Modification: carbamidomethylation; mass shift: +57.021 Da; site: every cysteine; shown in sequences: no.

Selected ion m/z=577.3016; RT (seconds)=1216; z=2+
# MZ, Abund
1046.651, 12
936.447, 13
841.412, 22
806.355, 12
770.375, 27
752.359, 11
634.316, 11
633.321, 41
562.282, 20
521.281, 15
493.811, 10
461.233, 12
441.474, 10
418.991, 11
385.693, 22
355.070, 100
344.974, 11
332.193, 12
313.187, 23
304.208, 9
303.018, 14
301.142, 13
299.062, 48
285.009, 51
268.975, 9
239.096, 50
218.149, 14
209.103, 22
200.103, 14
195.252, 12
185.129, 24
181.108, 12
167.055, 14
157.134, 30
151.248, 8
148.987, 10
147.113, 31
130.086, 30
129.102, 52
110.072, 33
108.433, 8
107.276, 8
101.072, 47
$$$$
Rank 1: LAQAHATENAK
ID confidence: almost certain
Mass error: -0.1 ppm
Measured neutral mass: 1152.589 Da
Peak labels: 129.102 [y1-H2O], 101.072 [immonium Q], 633.321 [y6], 110.072 [immonium H], 147.113 [y1], 130.086 [y1-NH3], 157.134 [a2], 770.375 [y7], 185.129 [b2], 313.187 [b3], 841.412 [y8], 385.693 [y7 2+], 562.282 [y5], 521.281 [b5], 218.149 [y2], 936.447 [b9], 332.193 [y3], 461.233 [y4], 752.359 [y7-H2O]

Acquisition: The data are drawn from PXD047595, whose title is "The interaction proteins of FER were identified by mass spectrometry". Taxon: Arabidopsis thaliana. Conditions of this sample: genotype: FER-GFP transgenic; treatment: FER-GFP pull-down. Protein cleavage by trypsin. These are HCD spectra acquired on Q Exactive Plus.